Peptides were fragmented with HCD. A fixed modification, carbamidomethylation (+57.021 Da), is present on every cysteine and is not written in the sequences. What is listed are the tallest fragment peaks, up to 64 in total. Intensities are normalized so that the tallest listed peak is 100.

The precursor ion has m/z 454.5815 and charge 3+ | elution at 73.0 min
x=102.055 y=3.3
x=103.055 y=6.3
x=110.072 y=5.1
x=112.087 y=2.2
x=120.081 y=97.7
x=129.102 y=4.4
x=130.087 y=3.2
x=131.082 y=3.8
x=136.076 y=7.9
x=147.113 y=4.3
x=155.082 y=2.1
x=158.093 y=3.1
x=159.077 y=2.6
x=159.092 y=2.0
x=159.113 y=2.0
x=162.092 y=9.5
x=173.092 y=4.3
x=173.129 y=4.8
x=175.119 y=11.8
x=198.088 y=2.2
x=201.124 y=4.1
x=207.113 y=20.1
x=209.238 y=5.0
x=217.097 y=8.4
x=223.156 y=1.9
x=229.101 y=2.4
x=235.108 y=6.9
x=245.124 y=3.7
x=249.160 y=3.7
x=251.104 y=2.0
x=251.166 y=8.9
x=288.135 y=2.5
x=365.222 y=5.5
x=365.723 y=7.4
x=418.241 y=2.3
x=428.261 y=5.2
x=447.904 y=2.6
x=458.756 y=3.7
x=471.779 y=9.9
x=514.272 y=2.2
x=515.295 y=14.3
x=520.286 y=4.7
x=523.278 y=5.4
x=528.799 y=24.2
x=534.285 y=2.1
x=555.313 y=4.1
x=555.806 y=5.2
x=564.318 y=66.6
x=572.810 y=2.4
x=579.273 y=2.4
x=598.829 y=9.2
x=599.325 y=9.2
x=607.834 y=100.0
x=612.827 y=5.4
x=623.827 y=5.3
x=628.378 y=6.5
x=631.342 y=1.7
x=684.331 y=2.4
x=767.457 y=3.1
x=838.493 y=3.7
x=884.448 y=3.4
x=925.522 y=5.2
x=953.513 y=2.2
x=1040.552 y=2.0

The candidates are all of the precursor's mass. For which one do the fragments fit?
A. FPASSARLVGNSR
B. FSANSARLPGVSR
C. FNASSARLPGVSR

B
Matching b and y ions: 3 for A, 10 for B and 7 for C.

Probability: 99%
Fragment assignments:
- imm R-NH3, 112.087
- imm F, 120.081
- int(SA-CO), 131.082
- int(PG), 155.082
- y(1)-NH3, 158.093
- int(SA), 159.077
- y(1), 175.119
- a(2), 207.113
- b(2)-H2O, 217.097
- b(2), 235.108
- y(2)-NH3, 245.124
- b(3)-H2O, 288.135
- y(4), 418.241
- y(8)++, 428.261
- y(9)++, 471.779
- y(5), 515.295
- y(10)-NH3++, 520.286
- y(10)++, 528.799
- y(11)-H2O++, 555.313
- y(11)-NH3++, 555.806
- y(11)++, 564.318
- y(12)-H2O++, 598.829
- y(12)-NH3++, 599.325
- y(12)++, 607.834
- y(6), 628.378
- y(7)-NH3, 767.457
- y(8)-NH3, 838.493
- y(9)-NH3, 925.522